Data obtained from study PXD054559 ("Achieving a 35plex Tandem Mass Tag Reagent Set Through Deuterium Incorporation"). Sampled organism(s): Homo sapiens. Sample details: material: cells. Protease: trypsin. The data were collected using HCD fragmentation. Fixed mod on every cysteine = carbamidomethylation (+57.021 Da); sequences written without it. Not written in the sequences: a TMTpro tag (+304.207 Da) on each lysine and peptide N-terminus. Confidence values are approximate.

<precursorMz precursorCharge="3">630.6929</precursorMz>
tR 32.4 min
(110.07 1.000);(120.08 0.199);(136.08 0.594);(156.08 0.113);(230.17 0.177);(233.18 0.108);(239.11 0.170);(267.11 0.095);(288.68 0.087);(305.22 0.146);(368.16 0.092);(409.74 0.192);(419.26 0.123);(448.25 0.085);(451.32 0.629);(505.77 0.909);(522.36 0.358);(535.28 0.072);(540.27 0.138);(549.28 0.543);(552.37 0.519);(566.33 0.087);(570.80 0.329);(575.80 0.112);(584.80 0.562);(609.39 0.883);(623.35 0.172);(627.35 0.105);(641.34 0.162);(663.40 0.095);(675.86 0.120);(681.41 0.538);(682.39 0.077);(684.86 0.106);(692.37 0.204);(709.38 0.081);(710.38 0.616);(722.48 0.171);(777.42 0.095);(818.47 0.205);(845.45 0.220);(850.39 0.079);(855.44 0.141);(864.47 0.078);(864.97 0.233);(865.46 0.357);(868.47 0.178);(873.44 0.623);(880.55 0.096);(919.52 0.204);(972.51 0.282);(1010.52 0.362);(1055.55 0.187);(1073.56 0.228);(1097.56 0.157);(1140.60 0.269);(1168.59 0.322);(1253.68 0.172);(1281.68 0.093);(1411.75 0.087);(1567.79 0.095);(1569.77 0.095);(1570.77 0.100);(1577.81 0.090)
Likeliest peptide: RDAFTDSAISAK
Match confidence: 0.99
Modifications: only the fixed ones
Monoisotopic mass: 1889.0504 Da
Bond coverage: 8 of 11
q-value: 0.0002
Observed mass: 1889.057 Da
Stretches of unproven order: R1-D2, A3-T5
Marked peaks: y1 at 451.32; y2 at 522.36; y3 at 609.39; y4 at 722.48; y6 at 880.55; b2++ at 288.68; b5++ at 448.25; b6 at 1010.52; b6++ at 505.77; b7 at 1097.56; b7++ at 549.28; b8 at 1168.59; b8++ at 584.80; b9 at 1281.68; b9++ at 641.34; b10++ at 684.86; y11-H2O at 1411.75; b4-NH3 at 777.42; b7-H2O++ at 540.27; b8-H2O++ at 575.80; b10-H2O++ at 675.86; a8 at 1140.60; a9 at 1253.68; imm(F) at 120.08; intact tag at 305.22